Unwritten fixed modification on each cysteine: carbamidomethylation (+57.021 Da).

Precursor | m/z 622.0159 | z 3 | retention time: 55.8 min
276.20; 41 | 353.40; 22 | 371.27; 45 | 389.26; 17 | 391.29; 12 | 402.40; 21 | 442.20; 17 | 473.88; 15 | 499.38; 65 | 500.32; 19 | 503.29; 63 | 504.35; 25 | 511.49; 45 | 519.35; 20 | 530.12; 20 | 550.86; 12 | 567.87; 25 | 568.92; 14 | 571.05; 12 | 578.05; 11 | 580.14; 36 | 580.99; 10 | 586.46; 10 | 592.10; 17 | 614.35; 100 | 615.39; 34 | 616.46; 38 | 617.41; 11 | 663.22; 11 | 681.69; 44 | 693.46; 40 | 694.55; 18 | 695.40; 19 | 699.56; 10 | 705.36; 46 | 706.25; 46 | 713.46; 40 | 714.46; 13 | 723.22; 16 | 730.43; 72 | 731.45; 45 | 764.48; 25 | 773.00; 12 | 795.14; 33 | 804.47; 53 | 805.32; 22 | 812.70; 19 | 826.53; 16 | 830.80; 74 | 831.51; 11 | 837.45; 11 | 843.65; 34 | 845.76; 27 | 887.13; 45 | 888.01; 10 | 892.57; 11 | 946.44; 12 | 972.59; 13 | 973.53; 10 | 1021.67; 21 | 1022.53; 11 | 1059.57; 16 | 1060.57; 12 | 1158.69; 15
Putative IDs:
* LHTELVAQELNLNITR [secure]
PTMs: none; Formula: C81H138N24O26; Explained intensity: 41%; Cleavages seen: 10 of 15; Stretches of unproven order: L1-V6
Assigned peaks: {"276.20": "y2", "389.26": "y3", "503.29": "y4", "616.46": "y5", "730.43": "y6", "843.65": "y7", "972.59": "y8", "550.86": "y9 2+", "586.46": "y10 2+", "693.46": "b6", "764.48": "b7", "892.57": "b8", "1021.67": "b9", "511.49": "b9 2+", "567.87": "b10 2+", "681.69": "b12 2+", "795.14": "b14 2+", "845.76": "b15 2+", "713.46": "y6-NH3", "826.53": "y7-NH3", "504.35": "y4 M+1", "617.41": "y5 M+1", "694.55": "b6 M+1", "714.46": "y6-NH3 M+1", "1022.53": "b9 M+1"}

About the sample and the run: Species of origin: Cutibacterium granulosum DSM 20700. The digest was prepared with trypsin. Data were collected with CID fragmentation on Orbitrap Fusion Lumos. Expect fragment mass errors of up to 0.5 m/z.